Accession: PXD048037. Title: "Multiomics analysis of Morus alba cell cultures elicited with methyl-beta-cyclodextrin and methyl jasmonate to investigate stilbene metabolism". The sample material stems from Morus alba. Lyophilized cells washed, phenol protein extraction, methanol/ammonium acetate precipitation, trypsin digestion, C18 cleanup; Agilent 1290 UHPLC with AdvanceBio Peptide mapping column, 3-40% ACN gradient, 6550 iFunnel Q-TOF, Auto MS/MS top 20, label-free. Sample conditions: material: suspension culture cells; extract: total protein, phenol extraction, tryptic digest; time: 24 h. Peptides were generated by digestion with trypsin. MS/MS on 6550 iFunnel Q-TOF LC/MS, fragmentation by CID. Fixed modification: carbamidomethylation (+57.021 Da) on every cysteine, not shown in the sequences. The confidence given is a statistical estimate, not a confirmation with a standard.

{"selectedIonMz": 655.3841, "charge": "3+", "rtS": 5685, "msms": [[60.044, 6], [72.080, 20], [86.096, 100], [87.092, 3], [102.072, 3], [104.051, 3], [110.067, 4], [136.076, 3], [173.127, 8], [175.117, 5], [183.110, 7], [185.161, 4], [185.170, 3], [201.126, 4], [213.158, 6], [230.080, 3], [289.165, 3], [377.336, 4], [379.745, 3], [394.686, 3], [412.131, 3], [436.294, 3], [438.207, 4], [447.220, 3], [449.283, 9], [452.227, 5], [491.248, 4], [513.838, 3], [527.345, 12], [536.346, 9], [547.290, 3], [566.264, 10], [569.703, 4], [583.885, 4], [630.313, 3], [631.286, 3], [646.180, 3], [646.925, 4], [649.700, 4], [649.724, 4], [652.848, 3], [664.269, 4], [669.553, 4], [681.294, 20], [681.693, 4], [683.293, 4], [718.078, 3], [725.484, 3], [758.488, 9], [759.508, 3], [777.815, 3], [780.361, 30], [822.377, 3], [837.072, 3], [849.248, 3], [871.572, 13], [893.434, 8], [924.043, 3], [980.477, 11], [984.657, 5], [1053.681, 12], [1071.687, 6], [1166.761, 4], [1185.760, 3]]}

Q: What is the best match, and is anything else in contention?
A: VIVHPLVLLSIVDNYNR - 99%

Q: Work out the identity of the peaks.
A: 175.117 y1 | 289.165 y2 | 452.227 y3 | 566.264 y4 | 681.294 y5 | 780.361 y6 | 893.434 y7 | 447.220 y7^2 | 980.477 y8 | 547.290 y9^2 | 213.158 b2 | 449.283 b4 | 758.488 b7 | 379.745 b7^2 | 871.572 b8 | 436.294 b8^2 | 984.657 b9 | 1071.687 b10 | 536.346 b10^2 | 664.269 y5-NH3 | 924.043 y16-H2O^2 | 1053.681 b10-H2O | 527.345 b10-H2O^2 | 1166.761 b11-H2O | 583.885 b11-H2O^2 | 185.161 a2 | 649.700 prec-NH3^3 | 60.044 immonium S | 72.080 immonium V | 86.096 immonium L/I | 136.076 immonium Y